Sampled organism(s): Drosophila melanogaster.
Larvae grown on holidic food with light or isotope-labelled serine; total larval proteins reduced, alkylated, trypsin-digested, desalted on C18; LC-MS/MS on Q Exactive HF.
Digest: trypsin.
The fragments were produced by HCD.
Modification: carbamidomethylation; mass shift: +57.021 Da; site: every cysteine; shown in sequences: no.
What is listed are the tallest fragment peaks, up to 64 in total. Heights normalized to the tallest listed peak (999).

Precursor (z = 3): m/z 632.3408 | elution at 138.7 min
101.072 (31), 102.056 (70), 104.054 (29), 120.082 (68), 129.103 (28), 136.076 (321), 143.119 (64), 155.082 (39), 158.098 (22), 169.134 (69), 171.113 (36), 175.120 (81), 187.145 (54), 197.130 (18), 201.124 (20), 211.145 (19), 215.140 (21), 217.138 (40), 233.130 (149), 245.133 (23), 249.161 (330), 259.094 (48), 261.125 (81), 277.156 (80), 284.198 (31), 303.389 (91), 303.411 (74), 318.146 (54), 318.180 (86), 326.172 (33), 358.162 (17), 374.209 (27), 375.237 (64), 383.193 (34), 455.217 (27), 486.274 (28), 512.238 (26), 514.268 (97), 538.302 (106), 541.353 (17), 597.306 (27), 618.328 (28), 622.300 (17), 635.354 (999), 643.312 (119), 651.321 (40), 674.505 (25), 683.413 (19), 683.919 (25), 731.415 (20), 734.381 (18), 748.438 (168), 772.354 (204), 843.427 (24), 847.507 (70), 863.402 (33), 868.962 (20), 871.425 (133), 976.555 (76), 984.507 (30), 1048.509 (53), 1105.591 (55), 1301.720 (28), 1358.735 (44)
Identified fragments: 175.120 -> y(1) +R, 375.237 -> y(3) +LS, 538.302 -> y(4) +Y, 635.354 -> y(5) +P, 318.180 -> y(5)(2+), 748.438 -> y(6) +L, 847.507 -> y(7) +V, 976.555 -> y(8) +E, 1105.591 -> y(9) +E, 1301.720 -> y(11) +PV, 1358.735 -> y(12) +G, 277.156 -> b(2) +YI, 374.209 -> b(3) +P, 1048.509 -> b(9), 618.328 -> y(5)-17, 731.415 -> y(6)-17, 249.161 -> a(2), 155.082 -> int(GP), 169.134 -> int(PV-28), 197.130 -> int(PV), 201.124 -> int(LS), 211.145 -> int(IP), 233.130 -> int(PY-28), 259.094 -> int(EE), 261.125 -> int(PY), 318.146 -> int(PYG), 326.172 -> int(PVE), 358.162 -> int(VEE), 383.193 -> int(GPVE), 455.217 -> int(PVEE), 514.268 -> int(PYGPV), 643.312 -> int(PYGPVE), 102.056 -> imm. E, 136.076 -> imm. Y
ID: YIPYGPVEEVLPYLSR [firm]
Mass error: +6.8 ppm | Explained intensity: 73% | Backbone bonds with an ion: 12 of 15 | Protein match: Proline dehydrogenase 1, mitochondrial (slgA, Q04499) | Protein positions: 623-638 | Organism: Drosophila melanogaster | Residues the ladder does not order: Y1-I2, P6-V7, L14-S15